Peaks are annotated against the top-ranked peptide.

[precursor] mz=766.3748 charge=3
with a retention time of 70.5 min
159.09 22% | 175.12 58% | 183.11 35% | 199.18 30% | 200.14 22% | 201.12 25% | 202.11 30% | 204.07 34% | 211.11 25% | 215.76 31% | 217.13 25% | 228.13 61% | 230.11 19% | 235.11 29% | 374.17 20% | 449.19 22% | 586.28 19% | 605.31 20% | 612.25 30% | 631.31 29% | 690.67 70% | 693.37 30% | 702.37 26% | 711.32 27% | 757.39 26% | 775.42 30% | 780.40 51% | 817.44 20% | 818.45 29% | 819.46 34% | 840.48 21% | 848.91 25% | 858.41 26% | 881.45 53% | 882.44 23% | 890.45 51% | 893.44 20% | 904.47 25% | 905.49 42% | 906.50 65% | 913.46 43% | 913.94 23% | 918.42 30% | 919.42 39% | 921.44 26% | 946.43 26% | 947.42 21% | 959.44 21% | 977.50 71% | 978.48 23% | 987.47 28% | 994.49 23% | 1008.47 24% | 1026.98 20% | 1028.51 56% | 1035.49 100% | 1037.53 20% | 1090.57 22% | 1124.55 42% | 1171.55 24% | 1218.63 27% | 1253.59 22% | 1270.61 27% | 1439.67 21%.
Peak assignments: y1 +R = 175.12 | y6 = 775.42 | y7 +D = 890.45 | y8 +F = 1037.53 | y9 +S = 1124.55 | y10 +E = 1253.59 | y11 +W = 1439.67 | y13^2 +KQ[+0.9840] = 848.91 | y16^2 +PFE = 1035.49 | b2 +IN = 228.13 | y16-17^2 = 1026.98 | b2-17 = 211.11 | a2 = 200.14 | internal PFE = 374.17 | internal PFEKQ[+0.9840] = 631.31 | Imm-W = 159.09
Plausible peptides:
1) INPFEKQ[+0.9840]WESFDEETKLR: 98%
Chemical formula: C104H153N25O34
Mass error: +0.6 ppm
Cleavages seen: 9 of 17
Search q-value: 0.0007
Taxon: Ectocarpus siliculosus
Observed mass: 2296.103 Da
Order taken from the database: I1-N2, P3-E5, K6-Q7, E13-L17

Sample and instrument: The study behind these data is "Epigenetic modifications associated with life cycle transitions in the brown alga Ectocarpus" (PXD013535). Derived from Ectocarpus siliculosus. Conditions of this sample: strain: Ec32; material: histones from isolated nuclei; extract: acid-extracted histones, SDS-PAGE gel band, protease digest. Cleaved with trypsin. Mass spectrometer: Q Exactive HF-X. Fragmentation method: HCD.